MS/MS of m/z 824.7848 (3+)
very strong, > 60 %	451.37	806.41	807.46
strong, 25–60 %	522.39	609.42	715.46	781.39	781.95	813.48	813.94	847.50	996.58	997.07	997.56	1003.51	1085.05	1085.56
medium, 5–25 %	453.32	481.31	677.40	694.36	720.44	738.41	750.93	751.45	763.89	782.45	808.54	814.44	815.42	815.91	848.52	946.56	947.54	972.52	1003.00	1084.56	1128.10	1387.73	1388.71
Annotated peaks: 451.37 [y(1)] | 453.32 [a(4)] | 481.31 [b(4)] | 522.39 [y(2)] | 609.42 [y(3)] | 677.40 [b(6)] | 694.36 [b(14)^2] | 720.44 [y(4)-H2O] | 738.41 [y(4)] | 750.93 [b(15)^2] | 763.89 [y(12)^2] | 807.46 [y(5)-H2O] | 808.54 [y(5)-H2O+i] | 813.48 [y(13)^2] | 815.42 [b(16)-H2O^2] | 847.50 [b(8)] | 848.52 [b(8)+i] | 946.56 [b(9)] | 972.52 [y(6)] | 996.58 [y(17)^2] | 1003.00 [b(20)-H2O^2 or b(20)-NH3^2] | 1003.51 [b(10)] | 1085.56 [y(7)] | 1387.73 [b(14)] | 1388.71 [b(14)+i]
Interpretation: IFGYPVGIVGNNGVLFSESAK[iTRAQ8plex] - secure
Mods: an iTRAQ 8-plex tag on K21
Chemical formula: C108[13C]7H178N27[15N]O32
Calculated mass: 2471.3367 Da
Precursor mass error: -1.7 ppm
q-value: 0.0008
Protein match: Methylcrotonoyl-CoA carboxylase beta chain, mitochondrial (MCCC2, Q9HCC0)
Protein positions: 362-382
Organism: Homo sapiens
Neutral mass: 2471.333 Da

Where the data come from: Species of origin: Homo sapiens. Sample conditions: material: brain frontal lobe extract; clinical group: non-dementia postmortem; extract: streptavidin affinity capture eluate with biotinylated somatostatin peptide baits; mixed baits: SST28, SST14, SST14Δ7–10 control. Enzymatic digestion was performed using trypsin. Measured on Orbitrap Fusion ETD (CID). Low-resolution MS/MS; allow 0.5 m/z on fragment masses.